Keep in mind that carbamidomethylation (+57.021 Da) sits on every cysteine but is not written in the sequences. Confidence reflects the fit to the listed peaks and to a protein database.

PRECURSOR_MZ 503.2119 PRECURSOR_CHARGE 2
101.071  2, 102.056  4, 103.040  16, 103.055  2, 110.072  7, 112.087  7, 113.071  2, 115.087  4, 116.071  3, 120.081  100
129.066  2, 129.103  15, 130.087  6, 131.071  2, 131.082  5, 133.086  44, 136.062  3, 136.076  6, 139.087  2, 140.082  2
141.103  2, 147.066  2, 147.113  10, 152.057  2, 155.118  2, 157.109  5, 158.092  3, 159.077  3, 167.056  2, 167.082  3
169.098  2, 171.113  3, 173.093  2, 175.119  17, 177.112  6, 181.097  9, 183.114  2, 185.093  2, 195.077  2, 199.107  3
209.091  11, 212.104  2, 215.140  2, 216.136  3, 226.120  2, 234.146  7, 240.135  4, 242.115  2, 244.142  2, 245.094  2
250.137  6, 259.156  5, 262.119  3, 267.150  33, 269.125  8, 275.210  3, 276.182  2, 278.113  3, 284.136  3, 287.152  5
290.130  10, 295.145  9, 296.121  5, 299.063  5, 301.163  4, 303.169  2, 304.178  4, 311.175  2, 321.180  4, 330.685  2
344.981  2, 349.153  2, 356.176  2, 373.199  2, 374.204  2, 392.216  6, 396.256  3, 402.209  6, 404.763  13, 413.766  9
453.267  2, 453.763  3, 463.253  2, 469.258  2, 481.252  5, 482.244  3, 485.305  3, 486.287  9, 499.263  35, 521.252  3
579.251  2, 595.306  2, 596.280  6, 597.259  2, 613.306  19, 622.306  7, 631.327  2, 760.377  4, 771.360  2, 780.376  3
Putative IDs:
* FFNPTGS(ph)R (85%)
* FFNPT(ph)GSR (10%)
The site of the modification is ambiguous.
Mods: phosphorylation on S7; Formula: C42H61N12O15P; Calculated monoisotopic mass: 1004.4117 Da; Precursor mass error: -2.4 ppm; Matched intensity: 40%; Cleavages seen: 3 of 7; Precursor neutral mass: 1004.409 Da; Order not fixed by the main ion series: P4-S7
Ion assignments (first sequence): immonium R-NH3 = 112.087, immonium F = 120.081, y1-H2O = 157.109, y1-NH3 = 158.092, y1 = 175.119, y2-H3PO4 = 244.142, y5-H3PO4++ = 250.137, a2 = 267.150, b2 = 295.145, y3-H3PO4 = 301.163, y4-H3PO4 = 402.209, y5-H3PO4 = 499.263, y5-H2O = 579.251, y5 = 597.259, y6-H3PO4 = 613.306, y7-H3PO4 = 760.377

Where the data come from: The sample under study is from Neurospora crassa. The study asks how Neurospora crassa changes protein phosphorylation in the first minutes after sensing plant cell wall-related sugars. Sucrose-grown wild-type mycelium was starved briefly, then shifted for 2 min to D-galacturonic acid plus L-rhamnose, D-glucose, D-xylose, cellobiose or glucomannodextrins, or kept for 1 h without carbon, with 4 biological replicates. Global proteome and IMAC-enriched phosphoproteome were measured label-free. The instrument was Q Exactive.